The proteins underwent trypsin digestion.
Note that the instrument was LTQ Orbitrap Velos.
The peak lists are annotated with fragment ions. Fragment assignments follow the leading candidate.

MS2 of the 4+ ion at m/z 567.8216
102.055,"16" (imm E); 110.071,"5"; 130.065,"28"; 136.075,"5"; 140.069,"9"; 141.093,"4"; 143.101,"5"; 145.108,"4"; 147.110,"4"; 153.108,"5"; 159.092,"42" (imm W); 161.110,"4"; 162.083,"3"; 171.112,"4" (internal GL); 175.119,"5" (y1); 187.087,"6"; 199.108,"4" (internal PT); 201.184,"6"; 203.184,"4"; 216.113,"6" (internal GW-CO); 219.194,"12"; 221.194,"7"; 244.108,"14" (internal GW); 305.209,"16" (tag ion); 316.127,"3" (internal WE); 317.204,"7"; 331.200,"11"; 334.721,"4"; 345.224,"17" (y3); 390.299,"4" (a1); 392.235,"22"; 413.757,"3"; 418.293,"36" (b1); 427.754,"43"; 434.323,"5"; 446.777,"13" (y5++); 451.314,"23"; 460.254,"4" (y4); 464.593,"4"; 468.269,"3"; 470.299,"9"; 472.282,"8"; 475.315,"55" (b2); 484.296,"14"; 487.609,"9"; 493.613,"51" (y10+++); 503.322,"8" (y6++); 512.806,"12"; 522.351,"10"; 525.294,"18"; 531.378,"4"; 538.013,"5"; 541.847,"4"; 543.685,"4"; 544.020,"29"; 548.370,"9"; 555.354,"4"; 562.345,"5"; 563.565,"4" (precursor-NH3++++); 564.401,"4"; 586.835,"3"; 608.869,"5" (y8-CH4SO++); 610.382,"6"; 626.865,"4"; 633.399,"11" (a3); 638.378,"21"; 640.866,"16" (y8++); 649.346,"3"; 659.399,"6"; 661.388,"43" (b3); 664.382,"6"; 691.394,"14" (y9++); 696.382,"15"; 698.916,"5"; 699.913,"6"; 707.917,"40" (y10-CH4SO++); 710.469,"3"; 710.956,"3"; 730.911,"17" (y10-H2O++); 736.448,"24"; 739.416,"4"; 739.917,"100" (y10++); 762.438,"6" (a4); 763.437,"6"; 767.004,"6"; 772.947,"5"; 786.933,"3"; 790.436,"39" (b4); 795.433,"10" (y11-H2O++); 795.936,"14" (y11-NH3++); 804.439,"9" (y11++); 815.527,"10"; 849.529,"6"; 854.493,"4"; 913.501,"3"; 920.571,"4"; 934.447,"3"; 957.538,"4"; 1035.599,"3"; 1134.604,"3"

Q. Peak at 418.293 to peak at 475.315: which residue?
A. The spacing of 57.022 matches glycine (G), whose residue mass is 57.021.

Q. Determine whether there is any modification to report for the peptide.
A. Yes. On the peptide: an iTRAQ 8-plex tag on the N-terminus, oxidation on M7 and an iTRAQ 8-plex tag on K10.

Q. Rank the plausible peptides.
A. (itraq8)-LGWEPTM(ox)QIK(itraq8)DGLR
How sure: secure

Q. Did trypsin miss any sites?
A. Missed cleavage count: 1; located after K10.

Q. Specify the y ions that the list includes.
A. y1, y3, y4, y5, y6, y8, y9, y10 and y11.

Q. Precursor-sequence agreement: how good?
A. Computed m/z 567.8212, giving +0.7 ppm error.